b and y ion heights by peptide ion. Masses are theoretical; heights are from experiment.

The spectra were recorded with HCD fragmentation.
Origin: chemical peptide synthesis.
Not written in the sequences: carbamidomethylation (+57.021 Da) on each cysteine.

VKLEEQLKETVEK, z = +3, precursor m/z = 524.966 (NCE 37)
147.113 0.61 "y(1)";
228.171 0.20 "b(2)";
276.155 0.33 "y(2)";
341.255 0.08 "b(3)";
367.208 0.03 "y(6)^2+";
375.224 0.09 "y(3)";
476.271 0.21 "y(4)";
487.779 0.04 "y(8)^2+";
552.301 0.25 "y(9)^2+";
599.838 0.06 "b(10)^2+";
605.314 0.35 "y(5)";
616.822 0.35 "y(10)^2+";
673.364 1.00 "y(11)^2+";
727.398 0.02 "b(6)";
733.409 0.41 "y(6)";
737.412 0.26 "y(12)^2+";
846.493 0.29 "y(7)";
974.552 0.12 "y(8)";
1097.620 0.02 "b(9)";
1103.594 0.21 "y(9)";
1232.637 0.09 "y(10)";
1345.721 0.02 "y(11)"

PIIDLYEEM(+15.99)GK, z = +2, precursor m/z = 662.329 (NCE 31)
147.113 0.03 "y(1)";
204.134 0.06 "y(2)";
211.144 1.00 "b(2)";
324.228 0.15 "b(3)";
351.170 0.12 "y(3)";
439.255 0.32 "b(4)";
443.205 0.01 "y(7)^2+";
480.212 0.10 "y(4)";
552.339 0.07 "b(5)";
557.260 0.01 "y(9)^2+";
609.255 0.13 "y(5)";
613.802 0.01 "y(10)^2+";
715.403 0.02 "b(6)";
772.318 0.25 "y(6)";
844.445 0.01 "b(7)";
885.402 0.15 "y(7)";
973.488 0.01 "b(8)";
1000.429 0.33 "y(8)";
1113.513 0.53 "y(9)";
1226.597 0.09 "y(10)"

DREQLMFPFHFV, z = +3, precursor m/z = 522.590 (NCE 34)
118.086 0.04 "y(1)";
265.122 0.07 "b(4)^2+";
265.155 0.06 "y(2)";
272.135 0.02 "b(2)";
321.664 0.07 "b(5)^2+";
323.671 0.34 "y(5)^2+";
387.184 0.02 "b(6)^2+";
397.205 0.09 "y(6)^2+";
401.178 0.05 "b(3)";
402.214 0.42 "y(3)";
529.237 0.74 "b(4)";
549.282 0.09 "y(4)";
642.321 1.00 "b(5)";
646.335 0.62 "y(5)";
773.361 0.67 "b(6)";
793.403 0.27 "y(6)";
920.429 0.07 "b(7)";
924.444 0.03 "y(7)"

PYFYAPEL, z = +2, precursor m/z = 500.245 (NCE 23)
132.102 0.73 "y(1)";
358.197 0.65 "y(3)";
408.192 0.21 "b(3)";
571.255 0.14 "b(4)";
642.292 1.00 "b(5)";
868.388 0.39 "b(7)"

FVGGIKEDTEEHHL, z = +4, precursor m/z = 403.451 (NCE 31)
132.102 1.00 "y(1)";
136.078 0.11 "y(3)^3+";
247.144 0.08 "b(2)";
269.161 0.43 "y(2)";
304.166 0.02 "b(3)";
383.180 0.07 "y(6)^2+";
406.220 0.14 "y(3)";
455.553 0.16 "y(12)^3+";
505.215 0.04 "y(8)^2+";
535.262 0.19 "y(4)";
569.262 0.23 "y(9)^2+";
603.288 0.06 "b(11)^2+";
654.315 0.05 "y(11)^2+";
664.305 0.10 "y(5)";
682.826 0.24 "y(12)^2+";
765.353 0.04 "y(6)";
880.380 0.06 "y(7)";
1009.422 0.10 "y(8)"

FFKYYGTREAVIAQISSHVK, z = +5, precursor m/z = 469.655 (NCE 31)
147.113 0.21 "y(1)";
192.124 0.02 "y(3)^2+";
246.181 0.12 "y(2)";
279.156 0.12 "y(5)^2+";
295.144 0.10 "b(2)";
335.698 0.07 "y(6)^2+";
375.186 0.01 "b(5)^2+";
383.240 0.14 "y(3)";
398.198 0.03 "b(9)^3+";
399.727 0.03 "y(7)^2+";
421.877 0.05 "b(10)^3+";
423.239 0.05 "b(3)";
435.246 0.08 "y(8)^2+";
454.221 0.01 "b(7)^2+";
470.272 0.49 "y(4)";
491.788 0.03 "y(9)^2+";
532.272 0.05 "b(8)^2+";
557.304 1.00 "y(5)";
586.302 0.10 "b(4)";
596.793 0.11 "b(9)^2+";
632.311 0.49 "b(10)^2+";
641.343 0.02 "y(17)^3+";
670.388 0.46 "y(6)";
681.846 0.67 "b(11)^2+";
700.362 0.07 "b(18)^3+";
738.388 0.20 "b(12)^2+";
749.366 0.04 "b(5)";
773.906 0.03 "b(13)^2+";
798.447 0.10 "y(7)";
869.484 0.08 "y(8)";
961.510 0.03 "y(17)^2+";
1263.616 0.03 "b(10)";
1362.684 0.04 "b(11)"

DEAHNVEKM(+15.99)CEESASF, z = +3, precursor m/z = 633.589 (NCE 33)
166.086 1.00 "y(1)";
245.077 0.14 "b(2)";
253.118 0.59 "y(2)";
316.114 0.10 "b(3)";
324.155 0.01 "y(3)";
398.167 0.01 "b(7)^2+";
453.173 0.12 "b(4)";
535.732 0.01 "b(9)^2+";
567.216 0.13 "b(5)";
615.748 0.02 "b(10)^2+";
666.284 0.16 "b(6)";
669.273 0.01 "y(6)";
680.269 0.03 "b(11)^2+";
744.790 0.04 "b(12)^2+";
788.306 0.02 "b(13)^2+";
792.327 0.02 "y(13)^2+";
795.327 0.13 "b(7)";
823.825 0.01 "b(14)^2+";
867.341 0.01 "b(15)^2+";
923.422 0.02 "b(8)"

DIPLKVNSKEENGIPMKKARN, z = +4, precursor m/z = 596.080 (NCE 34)
133.061 0.61 "y(1)";
229.118 0.22 "b(2)";
244.651 0.03 "y(4)^2+";
289.162 0.03 "y(2)";
308.698 0.05 "y(5)^2+";
326.171 0.04 "b(3)";
360.199 0.16 "y(3)";
374.218 0.04 "y(6)^2+";
422.745 1.00 "y(7)^2+";
488.294 0.26 "y(4)";
507.797 0.04 "y(9)^2+";
513.279 0.05 "b(14)^3+";
534.619 0.04 "y(14)^3+";
564.819 0.11 "y(10)^2+";
572.633 0.03 "y(15)^3+";
605.656 0.11 "y(16)^3+";
616.389 0.22 "y(5)";
629.340 0.12 "y(11)^2+";
648.355 0.41 "y(17)^3+";
686.049 0.19 "y(18)^3+";
693.862 0.16 "y(12)^2+";
712.873 0.04 "b(13)^2+";
718.400 0.62 "y(19)^3+";
747.429 0.11 "y(6)";
769.415 0.04 "b(14)^2+";
801.425 0.09 "y(14)^2+";
844.482 0.87 "y(7)";
858.446 0.15 "y(15)^2+";
907.981 0.11 "y(16)^2+";
972.028 0.08 "y(17)^2+"

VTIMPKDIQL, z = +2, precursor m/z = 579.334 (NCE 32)
132.102 0.17 "y(1)";
201.123 0.41 "b(2)";
260.160 0.06 "y(2)";
314.207 0.12 "b(3)";
357.213 0.05 "y(6)^2+";
373.245 0.01 "y(3)";
422.733 0.01 "y(7)^2+";
445.248 0.02 "b(4)";
488.271 0.01 "y(4)";
616.366 0.07 "y(5)";
670.396 0.04 "b(6)";
713.419 1.00 "y(6)";
785.423 0.13 "b(7)";
844.460 0.34 "y(7)";
898.507 0.16 "b(8)";
957.544 0.14 "y(8)";
1026.565 0.05 "b(9)";
1058.591 0.05 "y(9)"

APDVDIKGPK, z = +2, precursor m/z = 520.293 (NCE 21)
147.113 0.01 "y(1)";
169.097 0.11 "b(2)";
244.166 0.01 "y(2)";
284.124 0.12 "b(3)";
301.187 0.10 "y(3)";
378.734 0.01 "y(7)^2+";
383.193 0.07 "b(4)";
429.282 0.01 "y(4)";
436.248 0.25 "y(8)^2+";
447.240 0.01 "b(9)^2+";
484.774 1.00 "y(9)^2+";
498.219 0.07 "b(5)";
542.366 0.07 "y(5)";
611.304 0.04 "b(6)";
657.393 0.17 "y(6)";
739.398 0.05 "b(7)";
756.461 0.12 "y(7)";
796.420 0.01 "b(8)";
871.488 0.34 "y(8)";
893.473 0.01 "b(9)";
968.541 0.03 "y(9)"

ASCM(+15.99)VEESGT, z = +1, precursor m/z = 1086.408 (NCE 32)
319.107 0.58 "b(3)";
466.142 1.00 "b(4)";
565.211 0.54 "b(5)";
694.253 0.35 "b(6)";
768.308 0.07 "y(7)";
823.296 0.18 "b(7)";
910.328 0.08 "b(8)"